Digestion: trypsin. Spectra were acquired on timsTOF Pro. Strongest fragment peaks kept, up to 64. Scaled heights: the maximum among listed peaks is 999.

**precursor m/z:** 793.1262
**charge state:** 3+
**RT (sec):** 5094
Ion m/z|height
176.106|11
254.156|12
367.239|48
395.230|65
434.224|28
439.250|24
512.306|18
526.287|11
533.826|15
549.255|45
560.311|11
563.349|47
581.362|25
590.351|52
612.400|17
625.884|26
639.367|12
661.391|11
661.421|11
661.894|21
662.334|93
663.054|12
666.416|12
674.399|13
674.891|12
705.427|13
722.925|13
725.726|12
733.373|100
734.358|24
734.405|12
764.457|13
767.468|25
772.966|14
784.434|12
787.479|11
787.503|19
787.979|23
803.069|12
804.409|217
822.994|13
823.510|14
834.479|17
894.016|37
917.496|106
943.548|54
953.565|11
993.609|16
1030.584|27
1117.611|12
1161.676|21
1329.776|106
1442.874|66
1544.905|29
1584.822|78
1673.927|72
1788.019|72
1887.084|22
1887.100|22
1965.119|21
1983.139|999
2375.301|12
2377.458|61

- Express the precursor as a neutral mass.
  2376.357 Da, i.e. (m/z − 1.00728) × 3.

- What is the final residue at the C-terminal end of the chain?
  Lysine, i.e. K.

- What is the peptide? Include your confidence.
  1. (pyro)-QGLLPVLESLKVSILAAIDEASK, very high, 99%

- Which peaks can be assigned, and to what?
  434.224: y4
549.255: y5
662.334: y6
733.373: y7
804.409: y8
917.496: y9
1030.584: y10
1117.611: y11
1544.905: y15
1673.927: y16
894.016: y17++
943.548: y18++
1983.139: y19
395.230: b4
1161.676: b11
674.399: b13++
787.479: b15++
822.994: b16++
1965.119: y19-H2O
1329.776: b13-H2O
1442.874: b14-H2O
526.287: int(PVLES)